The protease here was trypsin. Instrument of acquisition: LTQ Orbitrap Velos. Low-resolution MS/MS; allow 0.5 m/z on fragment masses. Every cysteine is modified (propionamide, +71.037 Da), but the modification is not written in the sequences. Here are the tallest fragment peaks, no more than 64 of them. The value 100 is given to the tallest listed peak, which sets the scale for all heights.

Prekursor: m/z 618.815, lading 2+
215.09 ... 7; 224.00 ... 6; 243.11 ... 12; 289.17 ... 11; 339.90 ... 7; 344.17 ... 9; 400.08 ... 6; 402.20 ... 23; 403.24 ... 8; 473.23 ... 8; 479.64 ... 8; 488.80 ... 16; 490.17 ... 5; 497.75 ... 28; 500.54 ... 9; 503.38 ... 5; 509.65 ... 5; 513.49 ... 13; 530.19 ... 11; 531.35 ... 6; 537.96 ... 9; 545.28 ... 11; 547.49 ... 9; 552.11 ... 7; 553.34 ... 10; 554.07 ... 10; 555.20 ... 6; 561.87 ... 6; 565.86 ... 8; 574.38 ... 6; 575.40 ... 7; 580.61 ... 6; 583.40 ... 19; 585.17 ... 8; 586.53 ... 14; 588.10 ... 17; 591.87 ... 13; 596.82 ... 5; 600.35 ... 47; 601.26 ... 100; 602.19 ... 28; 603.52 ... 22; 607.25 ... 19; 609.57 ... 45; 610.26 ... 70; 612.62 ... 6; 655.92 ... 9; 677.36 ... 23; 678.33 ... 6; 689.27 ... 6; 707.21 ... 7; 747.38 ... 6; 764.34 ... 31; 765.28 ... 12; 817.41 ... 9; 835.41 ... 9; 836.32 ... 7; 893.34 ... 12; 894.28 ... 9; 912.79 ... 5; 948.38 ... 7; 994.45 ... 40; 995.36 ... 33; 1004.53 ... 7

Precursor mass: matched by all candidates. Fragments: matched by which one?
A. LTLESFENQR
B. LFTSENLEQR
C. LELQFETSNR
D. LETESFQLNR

Final answer: D, LETESFQLNR. Totals of matched b and y ions: 2 for A, 3 for B, 6 for C and 15 for D.

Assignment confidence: 99%
Marked peaks:
- a2+, 215.09
- b2+, 243.11
- y2+, 289.17
- b3+, 344.17
- y3+, 402.20
- y3+ isotope, 403.24
- b4+, 473.23
- y8++, 497.75
- y4+, 530.19
- y9-H2O++, 553.34
- parent-H2O++, 610.26
- y5+, 677.36
- y5+ isotope, 678.33
- b6-H2O+, 689.27
- b6+, 707.21
- y6-NH3+, 747.38
- y6+, 764.34
- y6+ isotope, 765.28
- b7-H2O+, 817.41
- b7+, 835.41
- y7+, 893.34
- b8+, 948.38
- y8+, 994.45